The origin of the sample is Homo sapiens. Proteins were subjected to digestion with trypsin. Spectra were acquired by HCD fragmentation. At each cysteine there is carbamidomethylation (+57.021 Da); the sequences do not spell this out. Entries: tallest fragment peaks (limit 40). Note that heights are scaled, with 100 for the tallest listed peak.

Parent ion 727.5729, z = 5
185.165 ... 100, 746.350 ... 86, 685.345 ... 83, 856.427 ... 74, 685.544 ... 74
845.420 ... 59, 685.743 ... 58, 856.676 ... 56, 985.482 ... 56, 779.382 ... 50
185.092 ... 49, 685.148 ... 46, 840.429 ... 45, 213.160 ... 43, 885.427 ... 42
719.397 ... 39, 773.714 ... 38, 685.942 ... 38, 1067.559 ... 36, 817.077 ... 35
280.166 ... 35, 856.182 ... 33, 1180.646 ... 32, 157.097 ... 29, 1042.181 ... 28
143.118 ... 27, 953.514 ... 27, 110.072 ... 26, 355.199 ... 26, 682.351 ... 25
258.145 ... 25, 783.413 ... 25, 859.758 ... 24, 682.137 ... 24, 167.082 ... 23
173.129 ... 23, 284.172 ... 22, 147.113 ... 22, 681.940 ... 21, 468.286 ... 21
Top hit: VLPSLGISNVFTSHADLSGISNHSNIQVSEM(+15.99)VHK
Confidence: 90%
Theoretical neutral mass: 3632.8257 Da
Explained intensity: 54%
Protein: Plasma serine protease inhibitor (SERPINA5, P05154)
Organism: Homo sapiens
Annotation:
ion	m/z
y1	147.113
y2	284.172
y6	746.350
y7	845.420
y21+++	773.714
y24+++	885.427
y27+++	985.482
y29+++	1042.181
y32^5	685.148
b2	213.160
y6-CH4SO	682.351
a2	185.165
internal-SLG	258.145
internal-PSLG	355.199
internal-PSLGI	468.286
imm. H	110.072
y32^5 M+1	685.345
y32^5 M+2	685.544
y32^5 M+3	685.743